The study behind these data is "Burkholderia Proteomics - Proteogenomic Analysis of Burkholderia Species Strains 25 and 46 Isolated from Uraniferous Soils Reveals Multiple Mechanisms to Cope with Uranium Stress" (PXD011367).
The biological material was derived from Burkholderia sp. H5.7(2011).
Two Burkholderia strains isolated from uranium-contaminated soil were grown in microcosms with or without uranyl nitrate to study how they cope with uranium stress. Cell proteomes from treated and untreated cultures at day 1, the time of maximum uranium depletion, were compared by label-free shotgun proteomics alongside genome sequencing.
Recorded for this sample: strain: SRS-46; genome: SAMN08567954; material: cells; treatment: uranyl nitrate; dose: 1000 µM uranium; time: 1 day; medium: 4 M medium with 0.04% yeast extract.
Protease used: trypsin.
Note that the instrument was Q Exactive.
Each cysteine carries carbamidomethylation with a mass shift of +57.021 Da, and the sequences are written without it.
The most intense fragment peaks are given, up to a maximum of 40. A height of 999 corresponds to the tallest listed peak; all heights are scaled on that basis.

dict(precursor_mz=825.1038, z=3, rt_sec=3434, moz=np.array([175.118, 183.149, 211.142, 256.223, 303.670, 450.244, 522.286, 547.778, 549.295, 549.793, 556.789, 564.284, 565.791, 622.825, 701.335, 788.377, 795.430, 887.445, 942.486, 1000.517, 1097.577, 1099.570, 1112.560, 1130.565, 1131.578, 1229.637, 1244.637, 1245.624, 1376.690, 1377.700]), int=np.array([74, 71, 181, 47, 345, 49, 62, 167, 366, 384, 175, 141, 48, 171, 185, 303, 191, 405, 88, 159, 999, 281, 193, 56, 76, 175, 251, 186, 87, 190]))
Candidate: KPEGLQAAFTSVFPIVSHNGFAR
Chance of being right: 99%
Formula: C114H173N31O31
Precursor error: -0.7 ppm
Explained intensity: 80%
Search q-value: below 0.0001
Observed mass: 2472.290 Da
Explained peaks:
- y1, 175.118
- PI-CO internal, 183.149
- PI internal, 211.142
- y4, 450.244
- b10 2+, 522.286
- y10 2+, 549.295
- y10 2+ isotope, 549.793
- b11-H2O 2+, 556.789
- y5, 564.284
- b11 2+, 565.791
- y11 2+, 622.825
- y6, 701.335
- y7, 788.377
- b8, 795.430
- y8, 887.445
- b9, 942.486
- y9, 1000.517
- y10, 1097.577
- b11-H2O, 1112.560
- b11, 1130.565
- b11 isotope, 1131.578
- b12, 1229.637
- y11, 1244.637
- b13, 1376.690